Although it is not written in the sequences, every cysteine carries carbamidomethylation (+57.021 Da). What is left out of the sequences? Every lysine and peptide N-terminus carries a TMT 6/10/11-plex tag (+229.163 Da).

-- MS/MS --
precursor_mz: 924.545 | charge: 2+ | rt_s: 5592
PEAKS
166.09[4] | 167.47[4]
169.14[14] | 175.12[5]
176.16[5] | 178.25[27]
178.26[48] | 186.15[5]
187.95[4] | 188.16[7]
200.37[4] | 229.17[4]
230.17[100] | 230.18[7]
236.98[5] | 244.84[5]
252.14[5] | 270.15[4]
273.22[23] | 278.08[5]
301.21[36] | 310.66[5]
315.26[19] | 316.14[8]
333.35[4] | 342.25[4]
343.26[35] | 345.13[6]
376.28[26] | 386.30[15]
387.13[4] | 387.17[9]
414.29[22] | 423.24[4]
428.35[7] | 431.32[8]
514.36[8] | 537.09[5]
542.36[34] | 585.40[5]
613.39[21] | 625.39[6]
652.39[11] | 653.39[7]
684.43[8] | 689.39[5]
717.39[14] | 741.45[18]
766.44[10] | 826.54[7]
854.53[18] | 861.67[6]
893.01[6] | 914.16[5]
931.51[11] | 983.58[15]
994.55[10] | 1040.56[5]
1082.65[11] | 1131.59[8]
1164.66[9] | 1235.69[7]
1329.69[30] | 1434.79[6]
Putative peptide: ALQAAGLEVNM(+31.99)IK (0.90)
Modifications: dioxidation on M11; Calculated mass: 1847.0592 Da; Backbone bonds with an ion: 11 of 12; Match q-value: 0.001; From protein: Small ribosomal subunit protein uS11 (rpsK, B8G1Z2); Organism: Desulfitobacterium hafniense; Precursor neutral mass: 1847.075 Da; Order not shown by the fragments: M11-I12
Fragment matches:
| m/z | ion |
|---|---|
| 230.17 | whole tag |
| 273.22 | a1 |
| 301.21 | b1 |
| 376.28 | y1 |
| 386.30 | a2 |
| 414.29 | b2 |
| 514.36 | a3 |
| 542.36 | b3 |
| 585.40 | a4 |
| 613.39 | b4 |
| 652.39 | y3 |
| 684.43 | b5 |
| 741.45 | b6 |
| 766.44 | y4 |
| 826.54 | a7 |
| 854.53 | b7 |
| 983.58 | b8 |
| 994.55 | y6 |
| 1082.65 | b9 |
| 1164.66 | y8 |
| 1235.69 | y9 |
| 1434.79 | y11 |

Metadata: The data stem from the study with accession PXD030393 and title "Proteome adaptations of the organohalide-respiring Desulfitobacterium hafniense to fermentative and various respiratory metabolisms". Taxon: Desulfitobacterium hafniense DCB-2. The sample: strain: DCB-2; material: cells; extract: OFF-Gel peptide fraction; fraction: 07. Digestion enzyme: trypsin. Measured on Orbitrap Fusion Lumos (HCD).